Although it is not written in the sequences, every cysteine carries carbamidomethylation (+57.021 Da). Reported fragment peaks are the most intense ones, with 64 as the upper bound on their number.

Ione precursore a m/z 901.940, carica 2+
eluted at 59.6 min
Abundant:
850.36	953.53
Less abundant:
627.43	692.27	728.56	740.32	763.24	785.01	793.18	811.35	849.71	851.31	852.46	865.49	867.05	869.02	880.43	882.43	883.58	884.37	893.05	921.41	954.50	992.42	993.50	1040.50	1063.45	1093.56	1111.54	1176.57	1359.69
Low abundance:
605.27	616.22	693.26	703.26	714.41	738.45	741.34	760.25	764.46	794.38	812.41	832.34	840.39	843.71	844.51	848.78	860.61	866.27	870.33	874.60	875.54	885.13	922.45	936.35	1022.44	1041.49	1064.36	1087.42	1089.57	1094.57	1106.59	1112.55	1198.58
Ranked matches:
1) LQQQELAAASASADALSE, 90%
Modified residues: none | Formula: C74H123N21O31 | Calculated mass: 1801.8694 Da | Bond coverage: 8 of 17 | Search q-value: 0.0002
Marked peaks:
  953.53 b9
  850.36 y9
  882.43 b8
  851.31 y9 isotope
  992.42 y11
  954.50 b9 isotope
  921.41 y10
  811.35 b7
  883.58 b8 isotope
  692.27 y7
  1111.54 b11
  1040.50 b10
  763.24 y8
  893.05 precursor-H2O^2+
  1093.56 b11-H2O
  1063.45 y12
  865.49 b8-NH3
  740.32 b6
  993.50 y11 isotope
  1176.57 y13
  936.35 b9-NH3
  693.26 y7 isotope
  812.41 b7 isotope
  1198.58 b12
  1041.49 b10 isotope
  922.45 y10 isotope
  1064.36 y12 isotope
  1112.55 b11 isotope
  605.27 y6
  832.34 y9-H2O
  1022.44 b10-H2O
  741.34 b6 isotope

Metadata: The digest was prepared with trypsin. Fragmentation = CID. Fragment m/z values are accurate only to about 0.5.